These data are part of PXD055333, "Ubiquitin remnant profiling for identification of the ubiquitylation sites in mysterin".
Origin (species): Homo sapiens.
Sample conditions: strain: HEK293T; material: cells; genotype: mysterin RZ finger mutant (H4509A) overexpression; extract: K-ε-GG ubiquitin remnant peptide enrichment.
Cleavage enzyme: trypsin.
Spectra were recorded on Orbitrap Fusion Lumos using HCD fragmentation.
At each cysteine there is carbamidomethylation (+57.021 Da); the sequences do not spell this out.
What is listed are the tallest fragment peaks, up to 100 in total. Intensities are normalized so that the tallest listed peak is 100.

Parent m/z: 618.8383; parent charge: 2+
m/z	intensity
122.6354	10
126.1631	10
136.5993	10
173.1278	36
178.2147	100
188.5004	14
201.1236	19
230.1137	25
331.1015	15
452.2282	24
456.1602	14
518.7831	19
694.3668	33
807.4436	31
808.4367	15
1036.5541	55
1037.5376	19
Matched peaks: y3 +YNR (452.23) | y4 +K[GG] (694.37) | y5 +I (807.44) | y7 +TQ (1036.55) | y7++ (518.78) | b2 +SI (201.12) | a2 (173.13) | TQ internal (230.11)
Peptide call: SITQIK[GG]YNR [0.99]
PTMs: a diglycine remnant of ubiquitin on K6; Molecular formula: C53H89N17O17; Error: -0.2 ppm; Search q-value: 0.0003; Source protein: Eukaryotic translation initiation factor 3 subunit I (EIF3I, Q13347); Protein positions: 12-20; Organism: Homo sapiens; Neutral mass: 1235.662 Da; Stretches of unproven order: S1-I2, T3-Q4, Y7-R9